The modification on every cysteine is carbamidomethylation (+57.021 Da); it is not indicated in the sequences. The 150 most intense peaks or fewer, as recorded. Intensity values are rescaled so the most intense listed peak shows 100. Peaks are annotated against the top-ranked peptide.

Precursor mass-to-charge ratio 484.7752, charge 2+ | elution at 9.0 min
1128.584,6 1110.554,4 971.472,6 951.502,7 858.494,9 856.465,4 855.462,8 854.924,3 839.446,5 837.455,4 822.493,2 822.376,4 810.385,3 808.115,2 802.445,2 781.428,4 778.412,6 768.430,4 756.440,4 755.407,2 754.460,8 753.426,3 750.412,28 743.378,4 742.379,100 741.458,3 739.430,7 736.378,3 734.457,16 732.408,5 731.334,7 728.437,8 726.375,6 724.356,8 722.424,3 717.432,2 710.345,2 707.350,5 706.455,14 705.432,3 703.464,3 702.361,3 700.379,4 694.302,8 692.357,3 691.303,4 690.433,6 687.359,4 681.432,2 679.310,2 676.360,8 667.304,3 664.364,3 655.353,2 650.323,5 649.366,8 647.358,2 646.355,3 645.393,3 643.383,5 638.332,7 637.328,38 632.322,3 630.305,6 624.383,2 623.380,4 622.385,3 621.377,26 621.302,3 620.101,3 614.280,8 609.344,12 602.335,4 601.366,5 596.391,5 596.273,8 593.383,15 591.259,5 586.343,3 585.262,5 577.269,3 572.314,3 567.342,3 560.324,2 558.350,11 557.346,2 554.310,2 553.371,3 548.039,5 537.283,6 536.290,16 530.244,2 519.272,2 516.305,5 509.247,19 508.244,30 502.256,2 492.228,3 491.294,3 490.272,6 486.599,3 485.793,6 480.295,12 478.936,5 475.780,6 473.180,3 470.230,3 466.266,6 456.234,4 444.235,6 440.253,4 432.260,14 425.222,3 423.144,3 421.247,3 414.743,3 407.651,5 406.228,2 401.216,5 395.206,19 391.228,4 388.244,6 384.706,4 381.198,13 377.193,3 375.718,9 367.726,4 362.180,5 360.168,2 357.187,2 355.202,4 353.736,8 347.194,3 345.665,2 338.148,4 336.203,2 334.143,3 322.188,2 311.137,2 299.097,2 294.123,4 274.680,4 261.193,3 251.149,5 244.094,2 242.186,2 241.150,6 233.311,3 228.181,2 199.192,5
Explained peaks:
614.280 → y5+
742.379 → y6+
855.462 → y7+
621.377 → b5+
734.457 → b6+
432.260 → b7++
596.273 → y5-H2O+
724.356 → y6-H2O+
837.455 → y7-H2O+
717.432 → b6-NH3+
593.383 → a5+
475.780 → parent-H2O++
377.193 → int KEH-H2O
395.206 → int KEH
622.385 → b5+ M+1
743.378 → y6+ M+1
856.465 → y7+ M+1
Sequences that fit:
1. IIKEHLES - almost certain, 99%
Modified residues: none
Elemental formula: C43H73N11O14
Error: +2.1 ppm
Cleavages seen: 6 of 7
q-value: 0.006
From protein: Platelet factor 4 variant (PF4V1, P10720)
Species: Homo sapiens
Observed mass: 967.536 Da
Order taken from the database: E4-H5

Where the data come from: Origin (species): Homo sapiens. The digestion used trypsin. The instrument used was maXis.